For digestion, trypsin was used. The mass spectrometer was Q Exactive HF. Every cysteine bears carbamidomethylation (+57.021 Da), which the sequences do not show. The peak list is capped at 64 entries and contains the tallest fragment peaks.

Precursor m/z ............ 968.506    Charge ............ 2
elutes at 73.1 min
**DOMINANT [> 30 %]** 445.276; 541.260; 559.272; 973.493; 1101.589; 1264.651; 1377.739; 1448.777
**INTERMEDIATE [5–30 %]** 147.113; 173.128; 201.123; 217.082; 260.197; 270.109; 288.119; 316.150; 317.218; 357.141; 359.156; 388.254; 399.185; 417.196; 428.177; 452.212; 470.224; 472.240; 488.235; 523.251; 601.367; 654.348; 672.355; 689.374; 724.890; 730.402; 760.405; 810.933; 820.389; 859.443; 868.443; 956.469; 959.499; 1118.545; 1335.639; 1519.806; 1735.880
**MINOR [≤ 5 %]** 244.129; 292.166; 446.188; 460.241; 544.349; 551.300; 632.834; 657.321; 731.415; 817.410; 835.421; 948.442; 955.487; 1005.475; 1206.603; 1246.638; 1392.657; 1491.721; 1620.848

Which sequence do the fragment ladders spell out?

Charge 2+ and m/z 968.506 put the neutral mass of the precursor at 1934.997 Da.

y ladder from the C-terminus, baseline water + proton = 19.018:
y1 147.113: +128.095 = K
y2 260.197: +113.084 = L/I
y3 317.218: +57.021 = G
y4 388.254: +71.036 = A
y5 445.276: +57.022 = G
y6 544.349: +99.073 = V
y7 601.367: +57.018 = G
y8 730.402: +129.035 = E
y9 859.443: +129.041 = E
y10 973.493: +114.050 = N
y11 1101.589: +128.096 = K
y12 1264.651: +163.062 = Y
y13 1377.739: +113.088 = L/I
y14 1448.777: +71.038 = A
y15 1519.806: +71.029 = A
y16 1620.848: +101.042 = T
y17 1735.880: +115.032 = D
What is left from the last y ion to MH+: 200.12 = perhaps L/I + S, or T + V (order unknown)

b ions read from the N-terminal end; the starting point is a proton (1.007):
b2 201.123: +200.116 = perhaps L/I + S, or T + V (order unknown)
b3 316.150: +115.027 = D
b4 417.196: +101.046 = T
b5 488.235: +71.039 = A
b6 559.272: +71.037 = A
b7 672.355: +113.083 = L/I
b8 835.421: +163.066 = Y
b ion 1206.603: +371.182 = a gap, left open
b ion 1335.639: +129.036 = E
b ion 1392.657: +57.018 = G
b ion 1491.721: +99.064 = V

Combined: <200.116>DTAALYKNEEGVGAGLK. These steps give only the mass of each gap. Leu and Ile weigh the same, so both are written L.

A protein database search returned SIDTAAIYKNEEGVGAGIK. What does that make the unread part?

200.116 Da is SI, whose residues add up to 200.116.
The peptide's calculated mass is 1934.995 Da.

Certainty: very high
Fragment assignments: y1 at 147.113; a2 at 173.128; b2 at 201.123; internal DT at 217.082; internal TAA at 244.129; y2 at 260.197; internal DTA-18 at 270.109; internal DTA at 288.119; internal YK at 292.166; b3 at 316.150; y3 at 317.218; internal DTAA at 359.156; y4 at 388.254; b4-18 at 399.185; b4 at 417.196; y5 at 445.276; a5 at 460.241; b5-18 at 470.224; b5 at 488.235; b6-18 at 541.260; y6 at 544.349; y11^2+ at 551.300; b6 at 559.272; y7 at 601.367; y12^2+ at 632.834; b7-18 at 654.348; b7 at 672.355; y13^2+ at 689.374; y14^2+ at 724.890; y8 at 730.402; y15^2+ at 760.405; y16^2+ at 810.933; b8-18 at 817.410; b8 at 835.421; y9 at 859.443; y17^2+ at 868.443; y10-18 at 955.487; y10-17 at 956.469; precursor-18^2+ at 959.499; y10 at 973.493; y11 at 1101.589; b11 at 1206.603; y12-18 at 1246.638; y12 at 1264.651; b12 at 1335.639; y13 at 1377.739; b13 at 1392.657; y14 at 1448.777; b14 at 1491.721; y15 at 1519.806; y16 at 1620.848; y17 at 1735.880